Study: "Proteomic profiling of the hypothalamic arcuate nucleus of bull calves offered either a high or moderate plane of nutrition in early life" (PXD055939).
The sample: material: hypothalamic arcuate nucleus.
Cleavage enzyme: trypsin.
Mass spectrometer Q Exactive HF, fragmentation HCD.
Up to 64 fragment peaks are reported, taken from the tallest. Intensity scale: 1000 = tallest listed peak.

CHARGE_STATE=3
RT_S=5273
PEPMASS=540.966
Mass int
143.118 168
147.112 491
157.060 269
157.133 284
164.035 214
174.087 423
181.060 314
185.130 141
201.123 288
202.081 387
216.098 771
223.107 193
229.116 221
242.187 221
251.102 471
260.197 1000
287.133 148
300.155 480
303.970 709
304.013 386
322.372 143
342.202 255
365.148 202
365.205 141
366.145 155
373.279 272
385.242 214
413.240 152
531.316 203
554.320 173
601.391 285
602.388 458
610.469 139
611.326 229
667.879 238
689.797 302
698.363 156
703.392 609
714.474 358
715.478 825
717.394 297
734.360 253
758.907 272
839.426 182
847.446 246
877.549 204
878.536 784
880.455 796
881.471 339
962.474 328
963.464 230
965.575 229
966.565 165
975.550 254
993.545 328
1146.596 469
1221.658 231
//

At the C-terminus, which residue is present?
Lysine, symbol K.

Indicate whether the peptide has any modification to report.
The answer is no.

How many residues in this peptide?
13 residues in total.

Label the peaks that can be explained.
147.112 (y_1), 260.197 (y_2), 531.316 (y_4), 717.394 (y_5), 880.455 (y_6), 993.545 (y_7), 1221.658 (y_9), 611.326 (y_9(2+)), 667.879 (y_10(2+)), 703.392 (y_11(2+)), 216.098 (b_2), 287.133 (b_3), 242.187 (y_2-H2O), 975.550 (y_7-H2O), 758.907 (y_12-NH3(2+)), 300.155 (internal AID), 342.202 (internal IDL), 413.240 (internal AIDL)

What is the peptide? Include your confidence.
* SQAIDLLYWRDIK - firm

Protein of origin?
Reticulon (RTN1, Q1LZ76), residues 19 to 31.

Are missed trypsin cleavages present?
Cleavage was missed after R10, for a total of 1.

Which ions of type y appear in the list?
y1, y2, y4, y5, y6, y7, y9, y10 and y11.